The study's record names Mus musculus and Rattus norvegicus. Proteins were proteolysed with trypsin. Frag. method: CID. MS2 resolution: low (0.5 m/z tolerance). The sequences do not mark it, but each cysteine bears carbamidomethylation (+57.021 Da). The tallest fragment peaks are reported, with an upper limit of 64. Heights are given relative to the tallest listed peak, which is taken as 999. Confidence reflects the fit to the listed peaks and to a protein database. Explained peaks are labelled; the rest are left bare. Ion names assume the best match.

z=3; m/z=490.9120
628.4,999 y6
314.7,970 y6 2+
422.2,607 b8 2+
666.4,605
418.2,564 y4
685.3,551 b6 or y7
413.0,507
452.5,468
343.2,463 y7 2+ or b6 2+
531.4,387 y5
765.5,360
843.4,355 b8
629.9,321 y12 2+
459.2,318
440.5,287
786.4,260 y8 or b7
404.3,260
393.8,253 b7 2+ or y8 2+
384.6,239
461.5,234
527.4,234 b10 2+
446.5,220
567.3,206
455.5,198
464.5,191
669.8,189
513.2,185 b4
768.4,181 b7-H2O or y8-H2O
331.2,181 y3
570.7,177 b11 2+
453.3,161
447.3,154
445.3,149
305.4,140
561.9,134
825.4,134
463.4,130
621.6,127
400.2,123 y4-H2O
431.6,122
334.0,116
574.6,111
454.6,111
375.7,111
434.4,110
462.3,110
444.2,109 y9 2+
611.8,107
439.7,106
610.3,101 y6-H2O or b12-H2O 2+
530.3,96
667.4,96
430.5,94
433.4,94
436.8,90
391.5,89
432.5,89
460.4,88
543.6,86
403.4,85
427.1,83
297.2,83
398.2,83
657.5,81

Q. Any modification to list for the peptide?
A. No.

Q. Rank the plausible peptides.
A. DPYHATTGPLSPSK (99%)

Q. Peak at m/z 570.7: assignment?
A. m/z 570.7 is b11 2+: the first 11 residues (DPYHATTGPLS), charge 2+.